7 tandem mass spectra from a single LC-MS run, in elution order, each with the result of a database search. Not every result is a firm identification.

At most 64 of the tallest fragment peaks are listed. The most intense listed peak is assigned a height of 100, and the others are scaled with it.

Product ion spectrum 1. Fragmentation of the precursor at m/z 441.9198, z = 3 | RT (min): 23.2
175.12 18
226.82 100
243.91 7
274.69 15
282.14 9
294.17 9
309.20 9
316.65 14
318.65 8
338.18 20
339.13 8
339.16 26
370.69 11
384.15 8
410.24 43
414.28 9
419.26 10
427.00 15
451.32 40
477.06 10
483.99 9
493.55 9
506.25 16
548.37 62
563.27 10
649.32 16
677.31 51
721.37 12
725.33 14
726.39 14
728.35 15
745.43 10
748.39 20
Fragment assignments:
| m/z | ion |
|---|---|
| 451.32 | y(1) +K[TMTpro] |
| 548.37 | y(2) +P |
| 274.69 | y(2)++ |
| 294.17 | b(2) +RH |
| 506.25 | b(4) +PD |
| 563.27 | b(5) +G |
| 282.14 | b(5)++ |
| 677.31 | b(6) +N |
| 339.16 | b(6)++ |
| 649.32 | a(6) |
| 384.15 | int. PDGN |
Sequence: RHPDGNVPK[TMTpro]
ID confidence: 0.99
Also possible: none
Molecular formula: C51[13C]7H95N17[15N]2O16 | Calculated monoisotopic mass: 1322.7380 Da | Protein match: Methyl-accepting chemotaxis protein (trg, Q6MJZ4) | Protein positions: 74-82 | Protein's organism: Bdellovibrio bacteriovorus

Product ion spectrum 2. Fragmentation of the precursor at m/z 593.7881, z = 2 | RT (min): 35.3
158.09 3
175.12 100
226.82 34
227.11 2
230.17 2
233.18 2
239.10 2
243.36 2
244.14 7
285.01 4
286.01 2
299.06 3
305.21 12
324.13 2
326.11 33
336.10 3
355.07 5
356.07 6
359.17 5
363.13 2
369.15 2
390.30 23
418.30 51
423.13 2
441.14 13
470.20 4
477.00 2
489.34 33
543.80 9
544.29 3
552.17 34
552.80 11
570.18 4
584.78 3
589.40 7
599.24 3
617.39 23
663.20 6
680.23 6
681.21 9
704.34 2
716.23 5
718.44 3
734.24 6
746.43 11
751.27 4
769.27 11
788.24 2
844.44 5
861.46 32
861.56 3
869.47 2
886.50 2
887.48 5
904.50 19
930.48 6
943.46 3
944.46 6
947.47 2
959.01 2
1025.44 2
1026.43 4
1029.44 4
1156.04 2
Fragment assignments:
| m/z | ion |
|---|---|
| 175.12 | y(1) +R |
| 326.11 | y(2) +C[Trioxidation] |
| 441.14 | y(3) +D |
| 570.18 | y(4) +E |
| 769.27 | y(6) +AQ |
| 418.30 | b(1) +[TMTpro]-I |
| 489.34 | b(2) +A |
| 617.39 | b(3) +Q |
| 746.43 | b(4) +E |
| 861.46 | b(5) +D |
| 158.09 | y(1)-NH3 |
| 423.13 | y(3)-H2O |
| 552.17 | y(4)-H2O |
| 680.23 | y(5)-H2O |
| 681.21 | y(5)-NH3 |
| 751.27 | y(6)-H2O |
| 844.44 | b(5)-NH3 |
| 390.30 | a(1) |
| 589.40 | a(3) |
| 718.44 | a(4) |
| 584.78 | precursor-H2O++ |
| 305.21 | cleaved tag |
Sequence: [TMTpro]-IAQEDC[Trioxidation]R
ID confidence: 0.90
Also possible: none
Molecular formula: C40[13C]7H80N12[15N]2O19S | Calculated monoisotopic mass: 1185.5620 Da

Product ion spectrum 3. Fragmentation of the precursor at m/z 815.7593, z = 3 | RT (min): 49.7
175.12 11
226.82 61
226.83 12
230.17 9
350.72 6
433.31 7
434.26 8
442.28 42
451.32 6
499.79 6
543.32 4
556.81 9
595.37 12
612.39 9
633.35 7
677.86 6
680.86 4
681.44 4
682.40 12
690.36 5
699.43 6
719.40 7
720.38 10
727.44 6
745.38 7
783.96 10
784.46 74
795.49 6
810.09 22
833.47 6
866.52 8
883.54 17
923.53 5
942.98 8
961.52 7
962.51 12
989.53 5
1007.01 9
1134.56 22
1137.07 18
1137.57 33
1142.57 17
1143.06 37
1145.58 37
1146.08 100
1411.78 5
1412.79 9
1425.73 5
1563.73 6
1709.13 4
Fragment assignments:
| m/z | ion |
|---|---|
| 175.12 | y(1) +R |
| 612.39 | y(5) |
| 699.43 | y(6) +S |
| 883.54 | y(8) +AL |
| 442.28 | y(8)++ |
| 499.79 | y(9)++ +D |
| 556.81 | y(10)++ +N |
| 677.86 | y(12)++ +QN |
| 434.26 | b(1) +[TMTpro]-Q[Deamidated] |
| 633.35 | b(3) +QA |
| 720.38 | b(4) +S |
| 833.47 | b(5) +L |
| 962.51 | b(6) +E |
| 595.37 | y(5)-NH3 |
| 682.40 | y(6)-NH3 |
| 795.49 | y(7)-NH3 |
| 866.52 | y(8)-NH3 |
| 810.09 | precursor-NH3+++ |
Sequence: [TMTpro]-Q[Deamidated]QASLEEQNNDALSPAIRR
ID confidence: 0.75
Also possible: [TMTpro]-QQ[Deamidated]ASLEEQNNDALSPAIRR, 0.20
The fragments leave the site open.

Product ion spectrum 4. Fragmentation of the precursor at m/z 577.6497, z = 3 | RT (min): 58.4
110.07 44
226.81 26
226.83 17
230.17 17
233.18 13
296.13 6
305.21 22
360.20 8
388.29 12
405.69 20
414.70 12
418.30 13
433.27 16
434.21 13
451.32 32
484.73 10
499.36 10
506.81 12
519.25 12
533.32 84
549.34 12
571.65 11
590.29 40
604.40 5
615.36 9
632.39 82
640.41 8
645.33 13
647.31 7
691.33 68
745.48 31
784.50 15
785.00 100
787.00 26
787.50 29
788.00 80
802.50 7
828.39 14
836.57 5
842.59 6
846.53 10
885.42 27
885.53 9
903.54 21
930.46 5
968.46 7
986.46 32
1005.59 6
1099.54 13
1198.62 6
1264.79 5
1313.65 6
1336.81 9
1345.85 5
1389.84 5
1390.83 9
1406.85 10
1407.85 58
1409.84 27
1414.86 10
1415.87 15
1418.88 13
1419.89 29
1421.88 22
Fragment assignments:
| m/z | ion |
|---|---|
| 519.25 | y(4) |
| 590.29 | y(5) +A |
| 691.33 | y(6) +T |
| 828.39 | y(7) +H |
| 414.70 | y(7)++ |
| 885.42 | y(8) +G |
| 986.46 | y(9) +T |
| 1099.54 | y(10) +L |
| 1198.62 | y(11) +V |
| 1313.65 | y(12) +D |
| 418.30 | b(1) +[TMTpro]-L |
| 533.32 | b(2) +D |
| 632.39 | b(3) +V |
| 745.48 | b(4) +L |
| 846.53 | b(5) +T |
| 903.54 | b(6) +G |
| 405.69 | y(7)-H2O++ |
| 434.21 | y(8)-H2O++ |
| 968.46 | y(9)-H2O |
| 484.73 | y(9)-H2O++ |
| 885.53 | b(6)-H2O |
| 604.40 | a(3) |
| 571.65 | precursor-H2O+++ |
| 296.13 | int. TGH |
| 110.07 | imm H |
| 305.21 | cleaved tag |
Sequence: [TMTpro]-LDVLTGHTAT[Formyl]NTR
ID confidence: 0.45
Also possible: [TMTpro]-LDVLTGHTATNT[Formyl]R, 0.45
The fragments leave the site open.

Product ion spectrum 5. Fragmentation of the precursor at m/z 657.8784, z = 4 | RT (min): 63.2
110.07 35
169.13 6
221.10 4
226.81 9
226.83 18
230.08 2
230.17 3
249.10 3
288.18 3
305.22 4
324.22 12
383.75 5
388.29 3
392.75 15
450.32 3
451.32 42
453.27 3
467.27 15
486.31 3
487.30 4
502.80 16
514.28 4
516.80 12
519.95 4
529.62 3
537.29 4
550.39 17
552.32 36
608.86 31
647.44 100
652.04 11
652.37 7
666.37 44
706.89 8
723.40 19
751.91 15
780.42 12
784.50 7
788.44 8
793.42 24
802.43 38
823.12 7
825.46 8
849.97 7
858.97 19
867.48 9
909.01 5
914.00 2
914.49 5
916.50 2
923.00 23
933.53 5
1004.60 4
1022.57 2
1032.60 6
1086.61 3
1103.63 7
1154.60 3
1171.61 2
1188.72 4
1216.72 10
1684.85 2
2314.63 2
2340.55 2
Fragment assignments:
| m/z | ion |
|---|---|
| 451.32 | y(1) +K[TMTpro] |
| 550.39 | y(2) +V |
| 647.44 | y(3) +P |
| 324.22 | y(3)++ |
| 784.50 | y(4) +H |
| 392.75 | y(4)++ |
| 706.89 | y(10)++ |
| 288.18 | b(2)++ +[TMTpro]-RN |
| 933.53 | b(5) +MIN |
| 467.27 | b(5)++ |
| 1032.60 | b(6) +V |
| 516.80 | b(6)++ |
| 1103.63 | b(7) +A |
| 552.32 | b(7)++ |
| 1216.72 | b(8) +L |
| 608.86 | b(8)++ |
| 666.37 | b(9)++ +N[Deamidated] |
| 723.40 | b(10)++ +N |
| 751.91 | b(11)++ +G |
| 802.43 | b(12)++ +T |
| 858.97 | b(13)++ +L |
| 923.00 | b(14)++ +Q |
| 916.50 | b(5)-NH3 |
| 1086.61 | b(7)-NH3 |
| 793.42 | b(12)-H2O++ |
| 849.97 | b(13)-H2O++ |
| 914.00 | b(14)-H2O++ |
| 914.49 | b(14)-NH3++ |
| 1004.60 | a(6) |
| 1188.72 | a(8) |
| 230.08 | int. N[Deamidated]N |
| 110.07 | imm H |
| 305.22 | cleaved tag |
Sequence: [TMTpro]-RNMINVALN[Deamidated]NGTLQHPVK[TMTpro]
ID confidence: 0.80
Also possible: [TMTpro]-RNMINVALNN[Deamidated]GTLQHPVK[TMTpro], 0.20
The fragments leave the site open.

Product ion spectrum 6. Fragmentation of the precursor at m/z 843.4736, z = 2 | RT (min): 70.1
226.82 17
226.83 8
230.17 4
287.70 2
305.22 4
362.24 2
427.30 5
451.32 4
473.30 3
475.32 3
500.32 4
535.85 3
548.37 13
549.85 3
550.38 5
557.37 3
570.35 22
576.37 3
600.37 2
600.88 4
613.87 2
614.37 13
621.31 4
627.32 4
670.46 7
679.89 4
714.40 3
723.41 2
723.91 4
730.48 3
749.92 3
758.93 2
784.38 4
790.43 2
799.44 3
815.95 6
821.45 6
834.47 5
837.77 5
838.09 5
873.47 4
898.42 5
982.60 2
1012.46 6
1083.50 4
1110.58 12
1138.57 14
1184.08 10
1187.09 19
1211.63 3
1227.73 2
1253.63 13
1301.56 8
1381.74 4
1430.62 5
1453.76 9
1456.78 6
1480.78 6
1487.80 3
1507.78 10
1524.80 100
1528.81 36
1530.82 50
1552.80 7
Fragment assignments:
| m/z | ion |
|---|---|
| 451.32 | y(1) +K[TMTpro] |
| 548.37 | y(2) +P |
| 1110.58 | y(6) |
| 1211.63 | y(7) +T |
| 362.24 | b(1) +[TMTpro]-G |
| 475.32 | b(2) +L |
| 576.37 | b(3) +T |
| 1138.57 | b(7) |
| 834.47 | precursor-H2O++ |
| 305.22 | cleaved tag |
Sequence: [TMTpro]-GLTFTYEPK[TMTpro] and a sodium ion in place of a proton (+21.982 Da), position not fixed by the fragments
ID confidence: 0.35
Also possible: other, 0.65

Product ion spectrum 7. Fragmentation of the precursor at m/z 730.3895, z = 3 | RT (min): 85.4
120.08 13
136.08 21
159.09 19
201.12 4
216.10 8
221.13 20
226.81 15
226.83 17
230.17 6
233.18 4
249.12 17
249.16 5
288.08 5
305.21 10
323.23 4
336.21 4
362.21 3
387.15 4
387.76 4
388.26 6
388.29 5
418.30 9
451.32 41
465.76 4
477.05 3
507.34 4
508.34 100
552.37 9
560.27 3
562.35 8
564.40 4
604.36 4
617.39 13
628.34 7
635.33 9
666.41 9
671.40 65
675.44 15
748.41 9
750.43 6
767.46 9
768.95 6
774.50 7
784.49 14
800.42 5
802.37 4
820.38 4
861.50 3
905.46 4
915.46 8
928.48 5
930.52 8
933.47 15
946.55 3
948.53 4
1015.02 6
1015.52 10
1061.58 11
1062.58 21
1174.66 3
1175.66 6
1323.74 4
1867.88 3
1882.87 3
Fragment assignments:
| m/z | ion |
|---|---|
| 451.32 | y(1) +K[TMTpro] |
| 508.34 | y(2) +G |
| 671.40 | y(3) +Y |
| 336.21 | y(3)++ |
| 784.49 | y(4) +L |
| 249.12 | b(2) +TF |
| 362.21 | b(3) +L |
| 820.38 | b(8) |
| 933.47 | b(9) +L |
| 767.46 | y(4)-NH3 |
| 802.37 | b(8)-H2O |
| 915.46 | b(9)-H2O |
| 221.13 | a(2) |
| 216.10 | int. TGG |
| 120.08 | imm F |
| 136.08 | imm Y |
| 159.09 | imm W |
| 305.21 | cleaved tag |
Sequence: TFLDQTGGLWASGALYGK[TMTpro]
ID confidence: 0.90
Also possible: none
Molecular formula: C95[13C]7H154N22[15N]2O29 | Calculated monoisotopic mass: 2188.1489 Da

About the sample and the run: The protease used was trypsin. Run on Orbitrap Fusion Lumos.